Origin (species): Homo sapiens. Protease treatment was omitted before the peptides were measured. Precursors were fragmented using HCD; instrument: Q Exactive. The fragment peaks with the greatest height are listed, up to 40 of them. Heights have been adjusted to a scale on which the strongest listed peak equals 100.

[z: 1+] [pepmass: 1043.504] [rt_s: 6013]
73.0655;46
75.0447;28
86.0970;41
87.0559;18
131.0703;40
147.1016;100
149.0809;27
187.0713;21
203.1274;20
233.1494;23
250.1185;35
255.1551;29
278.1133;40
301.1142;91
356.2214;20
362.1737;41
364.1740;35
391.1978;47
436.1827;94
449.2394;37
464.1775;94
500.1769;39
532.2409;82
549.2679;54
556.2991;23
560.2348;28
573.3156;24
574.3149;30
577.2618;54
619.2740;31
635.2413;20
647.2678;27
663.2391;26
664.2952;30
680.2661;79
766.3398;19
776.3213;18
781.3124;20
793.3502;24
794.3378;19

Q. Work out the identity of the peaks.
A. 233.15: y2+ +TL | 187.07: b2+ +GE | 301.11: b3+ +N | 464.18: b4+ +Y | 577.26: b5+ +L | 664.30: b6+ +S | 449.24: y4-H2O+ | 560.23: b5-NH3+ | 647.27: b6-NH3+ | 793.35: b7-H2O+ | 794.34: b7-NH3+ | 436.18: a4+ | 549.27: a5+ | 391.20: internal-NYL | 86.10: imm L/I | 87.06: imm N

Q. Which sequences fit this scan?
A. GENYLSFTL 99%

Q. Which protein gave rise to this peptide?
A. Sortilin-related receptor (SORL1, Q92673), residues 1759 to 1767.

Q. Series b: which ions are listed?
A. b2, b3, b4, b5 and b6.

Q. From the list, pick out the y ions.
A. y2.

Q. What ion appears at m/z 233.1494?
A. Ion: y2+. m/z: 233.1494. Corresponds to the last 2 residues (TL), charge 1+.